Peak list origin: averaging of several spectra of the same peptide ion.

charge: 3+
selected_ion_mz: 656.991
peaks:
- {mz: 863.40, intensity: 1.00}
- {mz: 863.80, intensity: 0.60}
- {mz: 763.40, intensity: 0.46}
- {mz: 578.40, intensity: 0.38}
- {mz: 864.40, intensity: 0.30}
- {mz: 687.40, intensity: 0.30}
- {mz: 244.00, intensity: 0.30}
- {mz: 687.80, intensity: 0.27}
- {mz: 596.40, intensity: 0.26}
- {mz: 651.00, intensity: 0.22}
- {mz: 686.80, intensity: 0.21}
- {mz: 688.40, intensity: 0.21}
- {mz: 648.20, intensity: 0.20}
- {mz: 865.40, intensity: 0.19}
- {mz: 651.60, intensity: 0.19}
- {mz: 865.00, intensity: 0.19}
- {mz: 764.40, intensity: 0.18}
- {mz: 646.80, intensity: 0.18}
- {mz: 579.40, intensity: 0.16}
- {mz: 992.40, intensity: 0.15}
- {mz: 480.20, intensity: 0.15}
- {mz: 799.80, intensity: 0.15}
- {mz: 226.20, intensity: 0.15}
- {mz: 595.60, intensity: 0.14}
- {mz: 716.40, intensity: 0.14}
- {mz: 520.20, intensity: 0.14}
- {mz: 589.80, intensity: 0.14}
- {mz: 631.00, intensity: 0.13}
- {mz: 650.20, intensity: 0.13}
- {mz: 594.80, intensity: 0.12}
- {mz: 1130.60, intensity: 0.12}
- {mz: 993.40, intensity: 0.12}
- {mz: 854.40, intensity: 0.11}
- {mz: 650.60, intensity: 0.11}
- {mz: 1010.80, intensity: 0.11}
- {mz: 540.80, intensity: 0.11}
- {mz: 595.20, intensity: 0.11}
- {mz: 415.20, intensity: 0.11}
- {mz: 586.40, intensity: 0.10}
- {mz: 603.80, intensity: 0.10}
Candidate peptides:
1) EKLPQPSDDPVSLM[Oxidation]GDPK [0.90]
Modifications: oxidation on M14
Elemental formula: C84H137N21O31S
Monoisotopic mass: 1967.9510 Da
Explained intensity: 46%
Cleavages seen: 5 of 17
Annotated peaks:
y2-18: 226.20
y2: 244.00
y9^2+: 480.20
b5-18: 578.40
b5-18 M+1: 579.40
y11-18^2+: 586.40
y11^2+ or b11-18^2+: 595.20
b5: 596.40
b11^2+: 603.80
y13^2+: 687.40
y7: 763.40
y7 M+1: 764.40
y15^2+: 799.80
b16-18^2+: 854.40
b16^2+: 863.40

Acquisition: The specimen is from Danio rerio. Note that fragmentation was by CID. Fragments were measured at unit resolution, so match them within 0.5 m/z.